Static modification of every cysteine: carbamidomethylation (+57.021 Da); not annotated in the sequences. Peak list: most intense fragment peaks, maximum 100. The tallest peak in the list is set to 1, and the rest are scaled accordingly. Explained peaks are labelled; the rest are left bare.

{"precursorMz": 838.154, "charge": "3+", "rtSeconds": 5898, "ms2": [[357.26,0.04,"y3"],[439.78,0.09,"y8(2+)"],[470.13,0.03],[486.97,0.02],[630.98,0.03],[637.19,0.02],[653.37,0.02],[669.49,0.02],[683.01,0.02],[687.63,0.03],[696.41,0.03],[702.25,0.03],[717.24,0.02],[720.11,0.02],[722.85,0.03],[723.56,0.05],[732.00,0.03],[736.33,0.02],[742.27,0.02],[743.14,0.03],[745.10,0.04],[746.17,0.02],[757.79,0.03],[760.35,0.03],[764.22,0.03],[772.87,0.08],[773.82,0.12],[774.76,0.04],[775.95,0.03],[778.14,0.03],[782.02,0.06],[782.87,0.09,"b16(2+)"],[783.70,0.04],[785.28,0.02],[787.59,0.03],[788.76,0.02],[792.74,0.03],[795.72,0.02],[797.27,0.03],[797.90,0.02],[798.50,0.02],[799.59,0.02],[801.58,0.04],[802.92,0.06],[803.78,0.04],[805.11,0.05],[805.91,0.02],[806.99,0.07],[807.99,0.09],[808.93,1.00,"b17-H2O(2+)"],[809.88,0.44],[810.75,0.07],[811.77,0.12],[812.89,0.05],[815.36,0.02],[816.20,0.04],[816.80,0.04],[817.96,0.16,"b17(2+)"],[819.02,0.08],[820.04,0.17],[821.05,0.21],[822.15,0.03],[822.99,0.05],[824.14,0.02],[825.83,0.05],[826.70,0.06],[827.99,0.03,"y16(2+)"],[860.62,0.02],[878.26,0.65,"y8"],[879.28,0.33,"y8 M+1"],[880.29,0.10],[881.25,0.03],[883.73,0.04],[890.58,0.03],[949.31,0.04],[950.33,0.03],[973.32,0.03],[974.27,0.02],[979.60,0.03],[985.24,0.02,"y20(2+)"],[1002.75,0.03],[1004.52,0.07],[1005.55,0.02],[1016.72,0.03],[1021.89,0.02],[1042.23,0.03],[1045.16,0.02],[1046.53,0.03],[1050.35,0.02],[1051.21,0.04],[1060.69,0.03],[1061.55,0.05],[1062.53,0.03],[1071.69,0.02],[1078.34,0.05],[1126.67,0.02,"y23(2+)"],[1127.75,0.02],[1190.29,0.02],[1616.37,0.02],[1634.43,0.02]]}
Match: FLILGGGSLLAYVSATAPPDVLPIK
Assignment confidence: 90%
Could also be: none close
Modifications: none
Chemical formula: C120H194N26O32
Monoisotopic mass: 2511.4352 Da
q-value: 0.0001
Precursor neutral mass: 2511.440 Da
Residues the ladder does not order: F1-L2, I3-G5, G6-L9, L10-T16, P18-L22, P23-K25

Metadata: The enzyme used for digestion was trypsin. Spectra were acquired by CID fragmentation. Low-resolution MS/MS; allow 0.5 m/z on fragment masses.